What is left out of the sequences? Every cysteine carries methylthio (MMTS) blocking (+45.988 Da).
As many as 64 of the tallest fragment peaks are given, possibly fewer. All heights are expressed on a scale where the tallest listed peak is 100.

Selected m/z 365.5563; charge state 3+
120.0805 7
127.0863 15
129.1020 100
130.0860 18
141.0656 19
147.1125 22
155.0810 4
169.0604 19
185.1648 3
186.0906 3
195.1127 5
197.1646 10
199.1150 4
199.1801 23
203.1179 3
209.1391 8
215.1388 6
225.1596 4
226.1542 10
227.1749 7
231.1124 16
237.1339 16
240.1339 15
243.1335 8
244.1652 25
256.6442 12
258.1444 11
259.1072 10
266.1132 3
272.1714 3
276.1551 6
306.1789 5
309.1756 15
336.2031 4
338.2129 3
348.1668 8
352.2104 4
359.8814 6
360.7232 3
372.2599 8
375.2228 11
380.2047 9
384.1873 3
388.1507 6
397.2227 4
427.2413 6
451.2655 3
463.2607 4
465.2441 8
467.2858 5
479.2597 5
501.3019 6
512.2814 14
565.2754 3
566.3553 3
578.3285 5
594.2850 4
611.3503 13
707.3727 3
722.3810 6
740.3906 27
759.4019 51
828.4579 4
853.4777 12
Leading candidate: KLLEVHVEK - 99%
PTMs: none
Chemical formula: C50H87N13O14
Calculated monoisotopic mass: 1093.6495 Da
Share of listed intensity explained: 44%
Cleavages seen: 7 of 8
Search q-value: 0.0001
From protein: Uncharacterized protein (Mp_5g00390, A0AAF6BDF6)
Position in protein: 222-230
Annotation: {"147.1125": "y1", "276.1551": "y2", "375.2228": "y3", "512.2814": "y4", "256.6442": "y4++", "611.3503": "y5", "306.1789": "y5++", "740.3906": "y6", "853.4777": "y7", "427.2413": "y7++", "360.7232": "b6++", "129.1020": "y1-H2O", "130.0860": "y1-NH3", "258.1444": "y2-H2O", "722.3810": "y6-H2O", "225.1596": "b2-NH3", "467.2858": "b4-NH3", "566.3553": "b5-NH3", "352.2104": "b6-NH3++", "359.8814": "precursor-NH3+++", "336.2031": "int. VHV", "465.2441": "int. EVHV", "479.2597": "int. LEVH"}

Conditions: Organism: Marchantia polymorpha. The proteins underwent trypsin digestion. The measurements used Orbitrap Exploris 480 as the mass spectrometer and HCD for fragmentation.